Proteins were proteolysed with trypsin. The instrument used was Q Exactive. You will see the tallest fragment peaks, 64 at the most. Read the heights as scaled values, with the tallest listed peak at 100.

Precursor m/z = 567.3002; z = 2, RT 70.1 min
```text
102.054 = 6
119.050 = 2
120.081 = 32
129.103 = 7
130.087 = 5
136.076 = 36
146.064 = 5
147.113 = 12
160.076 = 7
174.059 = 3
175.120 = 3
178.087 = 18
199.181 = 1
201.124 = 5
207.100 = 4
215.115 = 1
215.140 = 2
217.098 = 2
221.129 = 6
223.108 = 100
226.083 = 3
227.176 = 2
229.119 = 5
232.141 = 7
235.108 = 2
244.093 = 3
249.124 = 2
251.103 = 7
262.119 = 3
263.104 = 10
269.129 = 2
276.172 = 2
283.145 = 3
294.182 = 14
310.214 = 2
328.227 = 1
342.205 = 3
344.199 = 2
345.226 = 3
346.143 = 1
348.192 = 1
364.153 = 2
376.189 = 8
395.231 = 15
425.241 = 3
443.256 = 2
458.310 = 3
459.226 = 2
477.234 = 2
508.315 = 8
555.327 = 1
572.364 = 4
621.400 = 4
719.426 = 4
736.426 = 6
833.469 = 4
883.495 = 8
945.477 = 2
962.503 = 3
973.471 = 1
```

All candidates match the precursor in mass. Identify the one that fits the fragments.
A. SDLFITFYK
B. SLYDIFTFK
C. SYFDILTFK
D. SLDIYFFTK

SYFDILTFK, listed as C. Matched b and y ions by option: 1 for A, 4 for B, 8 for C and 3 for D.

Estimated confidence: 0.99
Marked peaks: {"223.108": "a2", "136.076": "immonium Y", "120.081": "immonium F", "395.231": "y3", "294.182": "y2", "147.113": "y1", "263.104": "FD internal", "376.189": "FDI internal", "508.315": "y4", "883.495": "y7", "129.103": "y1-H2O", "251.103": "b2", "736.426": "y6", "221.129": "TF-CO internal", "201.124": "DI-CO internal", "229.119": "DI internal", "130.087": "y1-NH3", "621.400": "y5", "342.205": "DIL internal", "215.140": "LT internal", "227.176": "IL internal", "310.214": "ILT-H2O internal", "235.108": "FD-CO internal", "249.124": "TF internal", "276.172": "y2-H2O", "199.181": "IL-CO internal", "328.227": "ILT internal"}